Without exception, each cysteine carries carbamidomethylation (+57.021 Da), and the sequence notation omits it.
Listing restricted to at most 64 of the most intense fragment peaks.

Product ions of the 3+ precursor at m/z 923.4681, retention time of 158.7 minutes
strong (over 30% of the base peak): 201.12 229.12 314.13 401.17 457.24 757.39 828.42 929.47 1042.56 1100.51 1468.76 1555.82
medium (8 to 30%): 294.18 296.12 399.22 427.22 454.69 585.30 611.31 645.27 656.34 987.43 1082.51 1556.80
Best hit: DIIDTAEDNIISPTDIITATAQYFK (prob. 0.99)
Modified residues: none
Chemical formula: C123H194N28O44
Calculated mass: 2767.3804 Da
Precursor error: +0.8 ppm
Explained intensity: 95%
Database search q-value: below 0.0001
Order not fixed by the main ion series: D1-I2, I3-N9, P13-I16, F24-K25
Interpreted peaks:
294.18: y2
457.24: y3
585.30: y4
656.34: y5
757.39: y6
828.42: y7
929.47: y8
1042.56: y9
1468.76: y13
1555.82: y14
229.12: b2
987.43: b9
1100.51: b10
611.31: b6-H2O
1082.51: b10-H2O
201.12: a2
296.12: internal-PTD-H2O
314.13: internal-PTD
399.22: internal-ISPT
401.17: internal-SPTD
427.22: internal-PTDI

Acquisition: The sample was prepared from Microbacterium sp. Experimental condition: strain: Viu2A. Digestion enzyme: trypsin. Which instrument? Q Exactive HF.